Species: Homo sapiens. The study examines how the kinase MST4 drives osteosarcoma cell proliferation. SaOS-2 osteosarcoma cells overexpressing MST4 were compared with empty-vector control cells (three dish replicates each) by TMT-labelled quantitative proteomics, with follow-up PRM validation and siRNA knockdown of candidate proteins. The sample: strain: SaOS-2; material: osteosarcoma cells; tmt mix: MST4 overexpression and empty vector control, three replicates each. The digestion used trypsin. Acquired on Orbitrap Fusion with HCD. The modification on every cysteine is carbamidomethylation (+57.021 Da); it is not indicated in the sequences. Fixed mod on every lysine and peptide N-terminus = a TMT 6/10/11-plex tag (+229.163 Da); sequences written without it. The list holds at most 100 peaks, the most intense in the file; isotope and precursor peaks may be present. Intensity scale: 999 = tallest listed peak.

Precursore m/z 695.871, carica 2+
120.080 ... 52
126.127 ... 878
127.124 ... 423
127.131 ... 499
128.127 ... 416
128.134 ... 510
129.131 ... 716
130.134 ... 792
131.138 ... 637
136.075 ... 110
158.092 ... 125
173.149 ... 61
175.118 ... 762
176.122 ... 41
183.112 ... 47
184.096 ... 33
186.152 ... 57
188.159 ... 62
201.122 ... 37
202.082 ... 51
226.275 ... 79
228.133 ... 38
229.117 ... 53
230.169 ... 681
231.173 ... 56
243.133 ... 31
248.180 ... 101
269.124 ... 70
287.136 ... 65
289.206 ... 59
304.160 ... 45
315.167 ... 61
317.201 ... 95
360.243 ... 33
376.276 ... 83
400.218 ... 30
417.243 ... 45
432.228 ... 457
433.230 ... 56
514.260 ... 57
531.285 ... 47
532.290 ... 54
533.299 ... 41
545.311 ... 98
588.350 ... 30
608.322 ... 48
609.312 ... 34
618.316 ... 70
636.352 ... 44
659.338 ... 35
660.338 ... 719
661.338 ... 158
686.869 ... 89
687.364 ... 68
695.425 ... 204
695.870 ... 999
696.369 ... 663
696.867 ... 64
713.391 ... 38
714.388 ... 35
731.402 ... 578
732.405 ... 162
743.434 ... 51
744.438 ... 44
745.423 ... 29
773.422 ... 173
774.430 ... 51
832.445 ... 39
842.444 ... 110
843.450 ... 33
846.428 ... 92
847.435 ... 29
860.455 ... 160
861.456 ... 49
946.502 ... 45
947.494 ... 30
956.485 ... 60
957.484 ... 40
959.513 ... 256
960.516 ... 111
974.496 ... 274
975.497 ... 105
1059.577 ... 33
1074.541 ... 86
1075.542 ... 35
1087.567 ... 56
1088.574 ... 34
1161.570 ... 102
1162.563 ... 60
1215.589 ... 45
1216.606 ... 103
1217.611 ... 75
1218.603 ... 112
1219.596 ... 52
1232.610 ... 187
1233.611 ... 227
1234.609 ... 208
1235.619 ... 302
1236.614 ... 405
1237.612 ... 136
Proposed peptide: SDIDLSNLER, 99%
PTMs: only the fixed ones | Chemical formula: C55[13C]4H100N15[15N]O22 | Monoisotopic mass: 1389.7303 Da | Explained intensity: 79% | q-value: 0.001 | Species: Homo sapiens | Observed mass: 1389.727 Da
Assigned peaks: 126.127 (reporter ion); 127.124 (reporter ion); 127.131 (reporter ion); 128.127 (reporter ion); 128.134 (reporter ion); 129.131 (reporter ion); 130.134 (reporter ion); 131.138 (reporter ion); 158.092 (y1-NH3); 175.118 (y1); 176.122 (y1 isotope); 183.112 (int. LS-H2O); 201.122 (int. LS); 202.082 (int. SN); 228.133 (int. NL); 229.117 (int. DI); 230.169 (whole tag); 231.173 (whole tag isotope); 243.133 (int. LE); 287.136 (y2-NH3); 289.206 (a1); 304.160 (y2); 315.167 (int. LSN); 317.201 (b1); 400.218 (y3-NH3); 417.243 (y3); 432.228 (b2); 433.230 (b2 isotope); 514.260 (y4-NH3); 531.285 (y4); 545.311 (b3); 618.316 (y5); 660.338 (b4); 661.338 (b4 isotope); 686.869 (prec-H2O^2+); 695.870 (prec^2+); 696.369 (prec^2+ isotope); 696.867 (prec^2+ 2nd isotope); 713.391 (y6-H2O); 714.388 (y6-H2O isotope); 731.402 (y6); 732.405 (y6 isotope); 745.423 (a5); 773.422 (b5); 774.430 (b5 isotope); 842.444 (b6-H2O); 843.450 (b6-H2O isotope); 846.428 (y7); 847.435 (y7 isotope); 860.455 (b6); 861.456 (b6 isotope); 946.502 (a7); 956.485 (b7-H2O); 957.484 (b7-H2O isotope); 959.513 (y8); 960.516 (y8 isotope); 974.496 (b7); 975.497 (b7 isotope); 1074.541 (y9); 1075.542 (y9 isotope)